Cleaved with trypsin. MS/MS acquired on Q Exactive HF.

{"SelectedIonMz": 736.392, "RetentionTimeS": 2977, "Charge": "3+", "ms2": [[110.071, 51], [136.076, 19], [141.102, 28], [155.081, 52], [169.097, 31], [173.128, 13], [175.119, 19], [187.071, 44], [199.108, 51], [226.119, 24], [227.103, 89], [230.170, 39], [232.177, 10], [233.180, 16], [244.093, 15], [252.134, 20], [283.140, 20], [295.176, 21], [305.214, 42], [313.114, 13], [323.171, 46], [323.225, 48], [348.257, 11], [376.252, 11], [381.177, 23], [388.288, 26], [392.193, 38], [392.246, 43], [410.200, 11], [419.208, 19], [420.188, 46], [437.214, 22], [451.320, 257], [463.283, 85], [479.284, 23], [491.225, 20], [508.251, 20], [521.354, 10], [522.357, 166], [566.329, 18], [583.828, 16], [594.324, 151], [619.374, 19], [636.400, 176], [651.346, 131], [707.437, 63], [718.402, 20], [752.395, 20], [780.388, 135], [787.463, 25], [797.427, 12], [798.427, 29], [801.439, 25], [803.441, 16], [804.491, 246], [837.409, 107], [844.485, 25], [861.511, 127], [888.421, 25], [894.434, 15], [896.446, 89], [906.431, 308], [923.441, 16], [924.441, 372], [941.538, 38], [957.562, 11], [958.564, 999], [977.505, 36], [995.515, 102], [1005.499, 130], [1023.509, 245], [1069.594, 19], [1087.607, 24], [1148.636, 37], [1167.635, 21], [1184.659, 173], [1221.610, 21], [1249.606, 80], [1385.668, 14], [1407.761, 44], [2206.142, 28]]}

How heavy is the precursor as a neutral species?
2206.154 Da, from (m/z − 1.00728) × 3.

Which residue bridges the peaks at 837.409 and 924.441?
The gap amounts to 87.032; the matching residue is serine (S) at residue mass 87.032.

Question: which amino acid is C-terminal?
The residue is lysine (K).

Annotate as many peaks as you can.
- y1, 451.320
- y2, 522.357
- y3, 636.400
- y4, 707.437
- y5, 804.491
- y6, 861.511
- y7, 958.564
- y8, 1087.607
- y9, 1184.659
- b1, 392.246
- b2, 463.283
- b3, 594.324
- b4, 651.346
- b5, 780.388
- b6, 837.409
- b7, 924.441
- b8, 1023.509
- b10, 1249.606
- y3-NH3, 619.374
- y5-NH3, 787.463
- y6-NH3, 844.485
- y7-NH3, 941.538
- y8-H2O, 1069.594
- y9-NH3, 1167.635
- y9-H2O^2, 583.828
- y14-H2O^2, 798.427
- b7-H2O, 906.431
- b8-H2O, 1005.499
- b12-H2O, 1385.668
- a3, 566.329
- a5, 752.395
- a7, 896.446
- a8, 995.515
- a10, 1221.610
- PA-CO internal, 141.102
- PG internal, 155.081
- PA internal, 169.097
- GE internal, 187.071
- PE-CO internal, 199.108
- GPA internal, 226.119
- PE internal, 227.103
- GEG internal, 244.093
- PGP internal, 252.134
- PAN internal, 283.140
- PGPA internal, 323.171
- PEPG internal, 381.177
- PGPAN internal, 437.214
- PGPANA internal, 508.251
- cleaved tag, 305.214

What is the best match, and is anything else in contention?
[TMTpro]-SAMGEGSVPEPGPANAK[TMTpro]
Confidence: 99%

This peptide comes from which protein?
Amyloid beta precursor protein binding family B member 1 (Apbb1, P46933), residues 52 to 68.

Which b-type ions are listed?
b1, b2, b3, b4, b5, b6, b7, b8 and b10.

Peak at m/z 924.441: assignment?
Identity of m/z 924.441: b7 - the first 7 residues (SAMGEGS), charge 1+.